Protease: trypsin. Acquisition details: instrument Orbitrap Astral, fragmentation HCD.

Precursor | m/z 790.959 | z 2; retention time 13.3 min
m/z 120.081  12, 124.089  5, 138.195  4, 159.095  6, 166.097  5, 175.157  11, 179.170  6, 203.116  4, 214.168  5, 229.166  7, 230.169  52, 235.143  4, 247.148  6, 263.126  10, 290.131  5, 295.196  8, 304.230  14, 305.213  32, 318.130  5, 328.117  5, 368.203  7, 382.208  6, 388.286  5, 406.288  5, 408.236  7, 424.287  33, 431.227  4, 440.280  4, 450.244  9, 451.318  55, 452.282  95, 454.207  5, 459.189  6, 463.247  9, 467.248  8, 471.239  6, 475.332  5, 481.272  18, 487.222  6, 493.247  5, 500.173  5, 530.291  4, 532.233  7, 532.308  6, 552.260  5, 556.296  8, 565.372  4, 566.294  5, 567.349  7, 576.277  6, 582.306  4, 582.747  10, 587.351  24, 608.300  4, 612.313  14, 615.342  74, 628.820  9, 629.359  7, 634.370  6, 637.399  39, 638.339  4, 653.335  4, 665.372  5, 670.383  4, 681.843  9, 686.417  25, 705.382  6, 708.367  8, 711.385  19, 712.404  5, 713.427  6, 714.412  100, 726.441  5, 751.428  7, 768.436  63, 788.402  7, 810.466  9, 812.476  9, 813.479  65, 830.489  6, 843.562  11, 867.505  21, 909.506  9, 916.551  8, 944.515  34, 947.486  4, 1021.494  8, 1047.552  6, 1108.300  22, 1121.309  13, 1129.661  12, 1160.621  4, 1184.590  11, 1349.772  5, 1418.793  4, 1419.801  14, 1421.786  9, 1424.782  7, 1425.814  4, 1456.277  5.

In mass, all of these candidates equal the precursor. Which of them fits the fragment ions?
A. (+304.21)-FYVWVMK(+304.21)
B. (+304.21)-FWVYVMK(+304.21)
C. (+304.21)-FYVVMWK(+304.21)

C; (+304.21)-FYVVMWK(+304.21). Ion types: b and y; matched: 6 for A, 3 for B and 9 for C.

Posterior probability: 99%
Ions assigned:
451.318: y1
637.399: y2
768.436: y3
867.505: y4
452.282: b1
615.342: b2
714.412: b3
813.479: b4
944.515: b5
424.287: a1
587.351: a2
686.417: a3
493.247: int. YVVM
120.081: imm. F
305.213: cleaved tag